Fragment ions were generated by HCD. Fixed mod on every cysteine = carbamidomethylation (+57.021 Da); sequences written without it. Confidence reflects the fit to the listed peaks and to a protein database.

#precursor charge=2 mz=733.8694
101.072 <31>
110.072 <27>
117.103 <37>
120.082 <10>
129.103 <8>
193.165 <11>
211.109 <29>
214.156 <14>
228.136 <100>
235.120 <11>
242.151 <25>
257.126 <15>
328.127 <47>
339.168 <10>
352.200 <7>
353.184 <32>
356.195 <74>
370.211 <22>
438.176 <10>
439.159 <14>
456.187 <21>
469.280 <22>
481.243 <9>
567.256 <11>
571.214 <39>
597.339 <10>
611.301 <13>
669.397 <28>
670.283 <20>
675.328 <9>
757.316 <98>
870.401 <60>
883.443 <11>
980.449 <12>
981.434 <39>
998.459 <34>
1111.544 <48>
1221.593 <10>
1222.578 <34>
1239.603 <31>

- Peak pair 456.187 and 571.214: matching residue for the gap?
  The gap is 115.027, which matches aspartate (D), residue mass 115.027.

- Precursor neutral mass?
  Taking the proton mass 1.00728 off the m/z and then multiplying by 2 gives 1465.724 Da.

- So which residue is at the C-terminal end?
  D, aspartate.

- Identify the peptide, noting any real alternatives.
  VQQLQISVDQHGD (confident)

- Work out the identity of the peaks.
  228.136 [b2]; 757.316 [y7]; 356.195 [b3]; 870.401 [y8]; 1111.544 [y10]; 328.127 [y3]; 981.434 [y9-NH3]; 571.214 [y5]; 1222.578 [y11-NH3]; 998.459 [y9]; 1239.603 [y11]; 101.072 [immonium Q]; 211.109 [b2-NH3]; 110.072 [immonium H]; 242.151 [int QL]; 469.280 [b4]; 370.211 [int QQL]; 456.187 [y4]; 670.283 [y6]; 257.126 [int QQ]; 439.159 [y4-NH3]; 214.156 [int QL-CO]; 611.301 [y11-H2O++]; 980.449 [y9-H2O]; 438.176 [y4-H2O]; 1221.593 [y11-H2O]; 597.339 [b5]; 339.168 [b3-NH3]; 675.328 [y12-H2O++]

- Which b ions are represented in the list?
  b2, b3, b4 and b5.

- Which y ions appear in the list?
  y3, y4, y5, y6, y7, y8, y9, y10 and y11.